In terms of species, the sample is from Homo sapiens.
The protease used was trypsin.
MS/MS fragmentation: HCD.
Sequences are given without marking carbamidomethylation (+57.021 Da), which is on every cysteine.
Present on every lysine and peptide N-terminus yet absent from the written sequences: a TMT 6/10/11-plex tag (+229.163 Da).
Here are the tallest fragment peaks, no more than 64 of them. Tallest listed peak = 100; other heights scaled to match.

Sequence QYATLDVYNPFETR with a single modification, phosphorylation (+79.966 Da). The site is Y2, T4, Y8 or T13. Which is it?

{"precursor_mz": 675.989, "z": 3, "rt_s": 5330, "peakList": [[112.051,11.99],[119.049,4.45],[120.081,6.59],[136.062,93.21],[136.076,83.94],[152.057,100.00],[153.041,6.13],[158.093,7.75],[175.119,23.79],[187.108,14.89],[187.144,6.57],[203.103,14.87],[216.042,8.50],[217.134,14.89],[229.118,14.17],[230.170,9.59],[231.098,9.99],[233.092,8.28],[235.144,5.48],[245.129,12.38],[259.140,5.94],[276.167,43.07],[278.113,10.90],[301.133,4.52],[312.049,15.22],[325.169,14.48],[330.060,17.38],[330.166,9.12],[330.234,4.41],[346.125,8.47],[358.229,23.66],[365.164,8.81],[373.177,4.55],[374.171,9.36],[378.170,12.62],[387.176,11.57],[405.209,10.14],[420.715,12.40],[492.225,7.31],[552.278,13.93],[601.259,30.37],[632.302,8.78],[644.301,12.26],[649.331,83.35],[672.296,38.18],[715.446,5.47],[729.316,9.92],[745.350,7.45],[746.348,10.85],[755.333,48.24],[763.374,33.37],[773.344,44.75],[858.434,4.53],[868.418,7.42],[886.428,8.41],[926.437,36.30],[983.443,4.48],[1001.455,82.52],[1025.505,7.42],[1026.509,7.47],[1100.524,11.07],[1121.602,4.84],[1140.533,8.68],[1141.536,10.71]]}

The modification is assigned to Y2: QY[Phospho]ATLDVYNPFETR. b2 at 601.259 and b3 at 672.296 can be explained by Y2 but not by T4. Supporting ion data: b3 at 672.296, b4 at 773.344 and b6 at 1001.455. Fit: Y2, not Y8. The evidence from y5 at 649.331, b4 at 773.344 and b6 at 1001.455 fits Y2 and not T13.

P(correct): 0.99
Marked peaks:
120.08 → imm F
136.08 → imm Y
158.09 → y1-NH3
175.12 → y1
203.10 → int. ET-CO
216.04 → imm Y(ph)
217.13 → int. PF-CO
229.12 → int. LD
230.17 → whole tag
231.10 → int. ET
245.13 → int. PF
259.14 → y2-NH3
276.17 → y2
278.11 → int. YN
325.17 → y5²⁺
330.17 → int. TLD
330.23 → a1
358.23 → b1
374.17 → int. PFE
405.21 → y3
552.28 → y4
601.26 → b2
632.30 → y5-NH3
644.30 → a3
649.33 → y5
672.30 → b3
745.35 → a4
746.35 → y6-NH3
755.33 → b4-H2O
763.37 → y6
773.34 → b4
858.43 → a5
868.42 → b5-H2O
886.43 → b5
926.44 → y7
983.44 → b6-H2O
1001.46 → b6
1025.51 → y8
1026.51 → y8 13C
1100.52 → b7
1140.53 → y9
1141.54 → y9 13C